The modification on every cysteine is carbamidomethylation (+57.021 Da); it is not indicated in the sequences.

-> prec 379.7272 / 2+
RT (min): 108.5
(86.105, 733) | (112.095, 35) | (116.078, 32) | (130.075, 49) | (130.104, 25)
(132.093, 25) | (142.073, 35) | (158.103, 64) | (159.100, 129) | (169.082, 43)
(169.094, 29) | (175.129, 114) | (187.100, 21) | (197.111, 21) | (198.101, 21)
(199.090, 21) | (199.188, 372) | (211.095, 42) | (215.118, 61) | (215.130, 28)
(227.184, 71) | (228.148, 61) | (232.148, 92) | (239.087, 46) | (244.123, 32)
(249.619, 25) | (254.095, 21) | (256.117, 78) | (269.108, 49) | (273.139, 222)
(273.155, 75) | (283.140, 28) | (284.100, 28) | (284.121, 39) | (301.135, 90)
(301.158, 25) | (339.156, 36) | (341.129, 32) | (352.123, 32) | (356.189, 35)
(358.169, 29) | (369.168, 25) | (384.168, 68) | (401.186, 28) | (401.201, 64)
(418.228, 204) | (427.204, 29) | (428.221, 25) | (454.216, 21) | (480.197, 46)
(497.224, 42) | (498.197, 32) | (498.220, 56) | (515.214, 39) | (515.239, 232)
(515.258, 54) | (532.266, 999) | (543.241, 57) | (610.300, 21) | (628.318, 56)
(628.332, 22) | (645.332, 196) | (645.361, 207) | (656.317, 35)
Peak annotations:
ion	m/z
y2+ +GR	232.15
y4+ +VS	418.23
y5+ +N	532.27
y6+ +L	645.36
b2+ +LL	227.18
y2-NH3+	215.12
y3-H2O+	301.16
y4-NH3+	401.20
y5-NH3+	515.26
y6-NH3+	628.33
a2+	199.19
int VSG	244.12
int NVSG	358.17
Best hit: LLNVSGR, 99%
Chemical formula: C32H59N11O10
Monoisotopic mass: 757.4446 Da
Mass error: -6.3 ppm
Bond coverage: 4 of 6
Order not shown by the fragments: V4-S5, G6-R7

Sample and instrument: The sample: organism: Helicobacter pylori. Digest: trypsin.